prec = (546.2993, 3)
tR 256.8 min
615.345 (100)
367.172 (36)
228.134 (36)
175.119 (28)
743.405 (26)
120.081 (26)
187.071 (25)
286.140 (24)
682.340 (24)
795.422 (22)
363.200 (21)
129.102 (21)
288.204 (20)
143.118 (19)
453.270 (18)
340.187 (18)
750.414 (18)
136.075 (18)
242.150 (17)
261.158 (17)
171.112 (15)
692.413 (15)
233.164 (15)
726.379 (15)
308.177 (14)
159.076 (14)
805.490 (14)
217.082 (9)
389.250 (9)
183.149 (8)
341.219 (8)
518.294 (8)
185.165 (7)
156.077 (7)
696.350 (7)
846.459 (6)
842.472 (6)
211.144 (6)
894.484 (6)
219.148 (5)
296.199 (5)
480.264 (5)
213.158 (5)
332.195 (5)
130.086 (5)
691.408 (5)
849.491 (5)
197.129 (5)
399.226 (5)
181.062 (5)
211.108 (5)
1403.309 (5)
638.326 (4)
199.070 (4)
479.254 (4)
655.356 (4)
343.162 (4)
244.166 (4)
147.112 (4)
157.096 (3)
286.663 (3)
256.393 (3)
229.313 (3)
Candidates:
* VN(+0.98)GAPLELVQPETLR	probable
Cleavages seen: 9 of 14
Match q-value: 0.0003
From protein: Small ribosomal subunit protein uS9 (TRIADDRAFT_35244, B3RL04)
Peak assignments:
175.119,y1+
288.204,y2+
308.177,y5++
340.187,internal-PLE
341.219,internal-LVQ
343.162,b4+
363.200,y6-H2O++
389.250,y3+
453.270,internal-PLEL
518.294,y4+
615.345,y5+
682.340,b7+
726.379,y6-NH3+
743.405,y6+
795.422,b8+
842.472,y7+

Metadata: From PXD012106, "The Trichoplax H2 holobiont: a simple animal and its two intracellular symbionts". The sample under study is from Trichoplax sp. H2. Recorded for this sample: material: whole animals. The peptides come from proteins digested with trypsin. The spectra come from Q Exactive, and fragmentation was by HCD.